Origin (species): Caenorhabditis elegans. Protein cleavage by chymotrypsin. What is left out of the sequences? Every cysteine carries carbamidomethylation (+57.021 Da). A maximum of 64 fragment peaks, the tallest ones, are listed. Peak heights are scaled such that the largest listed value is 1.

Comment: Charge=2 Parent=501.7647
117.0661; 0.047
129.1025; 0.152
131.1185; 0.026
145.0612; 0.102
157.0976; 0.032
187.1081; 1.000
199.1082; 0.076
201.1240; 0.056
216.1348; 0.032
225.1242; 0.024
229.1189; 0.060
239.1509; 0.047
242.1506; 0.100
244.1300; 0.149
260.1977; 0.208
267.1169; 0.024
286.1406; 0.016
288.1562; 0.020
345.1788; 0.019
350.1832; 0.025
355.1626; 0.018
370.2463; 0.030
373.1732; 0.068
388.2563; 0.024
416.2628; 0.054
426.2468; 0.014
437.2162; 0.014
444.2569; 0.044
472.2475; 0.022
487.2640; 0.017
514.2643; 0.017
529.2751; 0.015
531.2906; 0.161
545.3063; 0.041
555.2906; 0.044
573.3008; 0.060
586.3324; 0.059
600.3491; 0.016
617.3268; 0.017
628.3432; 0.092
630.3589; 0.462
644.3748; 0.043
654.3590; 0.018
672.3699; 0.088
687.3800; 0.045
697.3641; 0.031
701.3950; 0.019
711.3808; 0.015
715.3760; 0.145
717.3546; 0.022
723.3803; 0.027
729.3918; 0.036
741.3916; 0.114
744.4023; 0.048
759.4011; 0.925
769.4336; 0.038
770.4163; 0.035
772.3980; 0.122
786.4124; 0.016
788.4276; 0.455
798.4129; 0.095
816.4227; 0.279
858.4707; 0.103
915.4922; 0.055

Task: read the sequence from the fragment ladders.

For the precursor at m/z 501.7647 in charge state 2+, the neutral mass is 1001.515 Da.

y series from the C-terminal end, starting value H2O + H+ (19.018):
y2 187.1081: +168.0903 = a mass that would fit A + P
y3 288.1562: +101.0481 = T
y5 531.2906: +243.1344 = a mass that would fit D + K, or R + S
y6 630.3589: +99.0683 = V
y7 759.4011: +129.0422 = E
y8 858.4707: +99.0696 = V
y9 915.4922: +57.0215 = G
The last y ion falls 87.03 short of MH+, which corresponds to S

For the b series, read from the N-terminus and start from a proton (1.007):
b2 145.0612: +144.0539 = a mass that would fit G + S
b3 244.1300: +99.0688 = V
b4 373.1732: +129.0432 = E
b6 628.3432: +255.1700 = a mass that would fit R + V
b7 715.3760: +87.0328 = S
b8 816.4227: +101.0467 = T
The whole peptide (MH+ - H2O) lies 168.09 above the last b ion, matching a mass that would fit A + P

b 628.3432 plus y 531.2906 differs from the neutral mass plus two protons by 156.10 = R

These singly charged ions give only part of the sequence: SGVEVRST<168.0903>.

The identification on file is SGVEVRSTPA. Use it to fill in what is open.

The gap of 168.0903 is PA, calculated 168.090.
Peptide mass: 1001.514 Da (calculated).

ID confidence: confident
Annotation: 117.0661 (a2), 129.1025 (int(GV-28)), 145.0612 (b2), 157.0976 (int(GV)), 187.1081 (y2), 199.1082 (int(TP)), 201.1240 (int(VE-28)), 216.1348 (a3), 229.1189 (int(VE)), 244.1300 (b3), 286.1406 (int(GVE)), 288.1562 (y3), 345.1788 (a4), 355.1626 (b4-18), 373.1732 (b4), 444.2569 (int(VRST)), 514.2643 (y5-17), 531.2906 (y5), 600.3491 (a6), 628.3432 (b6), 630.3589 (y6), 687.3800 (a7), 697.3641 (b7-18), 715.3760 (b7), 741.3916 (y7-18), 759.4011 (y7), 788.4276 (a8), 798.4129 (b8-18), 816.4227 (b8), 858.4707 (y8), 915.4922 (y9)